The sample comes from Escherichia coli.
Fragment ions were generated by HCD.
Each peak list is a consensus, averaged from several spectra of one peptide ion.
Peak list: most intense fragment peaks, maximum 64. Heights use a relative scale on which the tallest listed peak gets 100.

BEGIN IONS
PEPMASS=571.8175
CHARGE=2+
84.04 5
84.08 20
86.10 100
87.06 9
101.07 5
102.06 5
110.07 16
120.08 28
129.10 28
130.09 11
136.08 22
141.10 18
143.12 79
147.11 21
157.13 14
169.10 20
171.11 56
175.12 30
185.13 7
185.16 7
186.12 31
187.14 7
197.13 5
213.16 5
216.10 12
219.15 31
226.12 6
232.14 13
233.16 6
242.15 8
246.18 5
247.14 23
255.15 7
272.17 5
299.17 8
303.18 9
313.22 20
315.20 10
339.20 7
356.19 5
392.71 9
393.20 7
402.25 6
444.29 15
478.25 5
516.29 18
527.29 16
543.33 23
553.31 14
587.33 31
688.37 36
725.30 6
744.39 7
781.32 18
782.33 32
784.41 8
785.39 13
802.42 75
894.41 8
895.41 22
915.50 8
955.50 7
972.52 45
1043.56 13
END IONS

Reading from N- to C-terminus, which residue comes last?
Arginine (R).

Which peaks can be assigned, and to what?
175.12 → y1
303.18 → y2
402.25 → y3
516.29 → y4
587.33 → y5
688.37 → y6
802.42 → y7
915.50 → y8
972.52 → y9
1043.56 → y10
171.11 → b2
784.41 → y7-18
785.39 → y7-17
392.71 → y7-18(2+)
393.20 → y7-17(2+)
955.50 → y9-17
478.25 → y9-17(2+)
143.12 → a2
216.10 → int NT
242.15 → int AGL
356.19 → int AGLN
84.04 → Imm-Q-17
86.10 → Imm-L/I
87.06 → Imm-N
101.07 → Imm-Q

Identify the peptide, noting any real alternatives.
VAGLNTANVQR
Estimated probability: 99%
Also possible: nothing close

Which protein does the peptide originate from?
Aromatic-amino-acid aminotransferase (tyrB, P04693), residues 378 to 388.

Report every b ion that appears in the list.
b2.

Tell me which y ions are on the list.
y1, y2, y3, y4, y5, y6, y7, y8, y9 and y10.